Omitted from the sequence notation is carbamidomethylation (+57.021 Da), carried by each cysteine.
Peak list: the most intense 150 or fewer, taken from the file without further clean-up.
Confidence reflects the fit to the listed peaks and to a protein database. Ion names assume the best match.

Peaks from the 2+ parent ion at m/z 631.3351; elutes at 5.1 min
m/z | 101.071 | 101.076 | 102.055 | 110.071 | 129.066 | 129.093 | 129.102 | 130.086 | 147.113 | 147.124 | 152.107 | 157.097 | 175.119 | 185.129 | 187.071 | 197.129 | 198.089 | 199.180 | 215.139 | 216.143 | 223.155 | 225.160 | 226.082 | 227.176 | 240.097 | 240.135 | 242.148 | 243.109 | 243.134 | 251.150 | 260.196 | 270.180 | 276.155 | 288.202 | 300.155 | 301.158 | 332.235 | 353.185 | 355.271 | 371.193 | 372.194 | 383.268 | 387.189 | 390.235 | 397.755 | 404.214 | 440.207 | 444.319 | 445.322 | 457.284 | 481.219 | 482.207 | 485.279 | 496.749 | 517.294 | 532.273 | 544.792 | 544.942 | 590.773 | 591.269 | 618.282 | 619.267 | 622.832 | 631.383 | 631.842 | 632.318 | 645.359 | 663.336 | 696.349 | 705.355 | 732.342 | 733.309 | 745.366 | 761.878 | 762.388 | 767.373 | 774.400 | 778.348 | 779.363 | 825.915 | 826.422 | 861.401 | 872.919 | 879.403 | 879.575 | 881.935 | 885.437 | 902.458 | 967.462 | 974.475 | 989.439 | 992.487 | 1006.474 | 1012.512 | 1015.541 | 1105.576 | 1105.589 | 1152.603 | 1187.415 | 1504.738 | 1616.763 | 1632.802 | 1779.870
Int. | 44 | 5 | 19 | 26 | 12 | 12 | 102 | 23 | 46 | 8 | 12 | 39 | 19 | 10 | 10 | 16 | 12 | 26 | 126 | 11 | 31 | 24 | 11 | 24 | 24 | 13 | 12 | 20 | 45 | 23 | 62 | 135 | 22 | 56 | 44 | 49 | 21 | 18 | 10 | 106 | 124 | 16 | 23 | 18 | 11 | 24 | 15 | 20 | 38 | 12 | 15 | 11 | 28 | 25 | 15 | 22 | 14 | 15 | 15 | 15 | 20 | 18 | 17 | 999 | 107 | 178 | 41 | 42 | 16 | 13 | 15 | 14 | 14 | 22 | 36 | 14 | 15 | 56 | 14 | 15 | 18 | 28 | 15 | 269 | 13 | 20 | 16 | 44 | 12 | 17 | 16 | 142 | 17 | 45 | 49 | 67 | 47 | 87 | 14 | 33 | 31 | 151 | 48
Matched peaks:
- imm. E, 102.055
- a2, 129.102
- y1-NH3, 130.086
- y1, 147.113
- b2, 157.097
- b3, 270.180
- a4, 355.271
- b4, 383.268
- internal LTDG, 387.189
- y3, 390.235
- y8^2, 440.207
- y9^2, 496.749
- prec-NH3^2, 622.832
- y6, 663.336
- y7, 778.348
- y8-H2O, 861.401
- y8, 879.403
- y9-H2O, 974.475
- y9, 992.487
- y10, 1105.576
Candidates, best first: {"GVLLTDGSEKDK": 0.99}
Formula: C53H92N14O21
Bonds covered: 7 of 11
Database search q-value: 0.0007
Observed mass: 1260.656 Da
Order taken from the database: G1-V2, G7-E9, K10-D11

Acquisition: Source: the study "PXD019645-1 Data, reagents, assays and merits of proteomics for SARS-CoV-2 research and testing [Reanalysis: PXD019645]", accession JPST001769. The digest was prepared with trypsin. Spectra from Orbitrap Fusion Lumos.